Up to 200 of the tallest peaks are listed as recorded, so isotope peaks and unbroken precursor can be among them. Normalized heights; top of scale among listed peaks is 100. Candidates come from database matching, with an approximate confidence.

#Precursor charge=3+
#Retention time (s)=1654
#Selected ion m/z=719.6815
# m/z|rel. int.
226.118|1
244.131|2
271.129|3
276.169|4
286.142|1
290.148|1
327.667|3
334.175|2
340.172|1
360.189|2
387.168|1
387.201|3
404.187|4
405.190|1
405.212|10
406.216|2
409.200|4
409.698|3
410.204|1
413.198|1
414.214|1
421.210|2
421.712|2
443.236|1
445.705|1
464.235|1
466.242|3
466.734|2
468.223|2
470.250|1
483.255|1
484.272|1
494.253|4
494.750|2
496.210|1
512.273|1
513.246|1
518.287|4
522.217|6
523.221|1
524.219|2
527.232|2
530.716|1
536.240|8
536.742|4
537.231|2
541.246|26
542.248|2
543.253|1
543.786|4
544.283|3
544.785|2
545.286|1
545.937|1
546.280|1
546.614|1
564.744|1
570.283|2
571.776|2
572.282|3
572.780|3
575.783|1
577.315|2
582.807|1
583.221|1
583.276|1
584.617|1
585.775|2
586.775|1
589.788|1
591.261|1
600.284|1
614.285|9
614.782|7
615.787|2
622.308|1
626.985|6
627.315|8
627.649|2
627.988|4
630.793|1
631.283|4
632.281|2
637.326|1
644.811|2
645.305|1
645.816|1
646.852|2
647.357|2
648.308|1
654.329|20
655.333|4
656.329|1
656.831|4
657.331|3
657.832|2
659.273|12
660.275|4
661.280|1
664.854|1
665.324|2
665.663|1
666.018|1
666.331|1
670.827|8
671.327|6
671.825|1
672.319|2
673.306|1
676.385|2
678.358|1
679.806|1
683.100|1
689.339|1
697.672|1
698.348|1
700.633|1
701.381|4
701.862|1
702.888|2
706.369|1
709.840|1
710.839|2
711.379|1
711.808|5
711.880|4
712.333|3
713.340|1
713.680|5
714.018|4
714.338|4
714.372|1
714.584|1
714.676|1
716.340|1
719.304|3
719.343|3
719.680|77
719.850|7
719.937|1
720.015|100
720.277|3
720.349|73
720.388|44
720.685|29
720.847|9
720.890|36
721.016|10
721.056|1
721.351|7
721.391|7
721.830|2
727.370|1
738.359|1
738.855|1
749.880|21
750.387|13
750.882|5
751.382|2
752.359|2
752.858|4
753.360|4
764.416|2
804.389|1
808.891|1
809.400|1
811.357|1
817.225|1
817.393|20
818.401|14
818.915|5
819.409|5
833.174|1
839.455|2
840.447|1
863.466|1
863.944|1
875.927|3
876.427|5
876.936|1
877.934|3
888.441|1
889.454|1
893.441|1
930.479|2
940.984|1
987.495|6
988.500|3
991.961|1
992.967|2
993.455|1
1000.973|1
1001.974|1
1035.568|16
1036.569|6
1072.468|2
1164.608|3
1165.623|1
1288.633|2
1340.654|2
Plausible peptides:
1) YDKDHPISDVGLYLHNDR (99%)
Mods: none
Molecular formula: C95H141N27O31
Calculated mass: 2156.0287 Da
Matched intensity: 62%
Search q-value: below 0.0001
What each peak is: 271.13 y4++, 290.15 y2, 327.67 y5++, 334.18 internal GLY, 404.19 y3, 405.19 y3 iso1, 409.20 y6++, 409.70 y6++ iso1, 410.20 y6++ iso2, 414.21 internal YLH, 494.25 y8++, 494.75 y8++ iso1, 496.21 internal DKDH, 512.27 internal PISDV, 522.22 b4, 523.22 b4 iso1, 524.22 y4-NH3, 527.23 b9-H2O++, 536.24 b9++, 536.74 b9++ iso1, 541.25 y4, 542.25 y4 iso1, 543.25 y4 iso2, 543.79 y9++, 544.28 y9++ iso1, 544.79 y9++ iso2, 545.29 y9++ iso3, 585.78 b10++, 614.29 b11++, 614.78 b11++ iso1, 626.99 y16+++, 627.32 y16+++ iso1, 627.65 y16+++ iso2, 631.28 a5, 632.28 a5 iso1, 644.81 y11++, 654.33 y5, 655.33 y5 iso1, 659.27 b5, 660.28 b5 iso1, 661.28 b5 iso2, 665.32 y17+++, 665.66 y17+++ iso1, 670.83 b12++, 671.33 b12++ iso1, 671.83 b12++ iso2, 713.68 p-H2O+++, 714.02 p-H2O+++ iso1, 719.68 p+++, 720.02 p+++ iso1, 720.35 p+++ iso2, 720.69 p+++ iso3, 749.88 y13++, 750.39 y13++ iso1, 750.88 y13++ iso2, 751.38 y13++ iso3, 752.36 b13++, 808.89 b14++, 809.40 y14-H2O++, 817.39 y6, 818.40 y6 iso1, 819.41 y6 iso2, 875.93 y15++, 876.43 y15++ iso1, 876.94 y15++ iso2, 930.48 y7, 987.50 y8, 988.50 y8 iso1, 991.96 b17++, 1288.63 y11, 1340.65 b12
Another precursor seems to contribute: FKEPVYVLETSK [z=2] - 276.17 b2, 405.21 b3, 464.24 y4, 577.32 y5, 676.39 y6, 863.47 b7, 1035.57 y9, 1164.61 y10

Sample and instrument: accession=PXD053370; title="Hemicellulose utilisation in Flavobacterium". Sample: Flavobacterium sp. F52. Recorded for this sample: strain: DSM2064 (UW101); material: whole cells; medium: minimal A medium with glucose. The enzyme used for digestion was trypsin. The spectra were recorded on Orbitrap Fusion.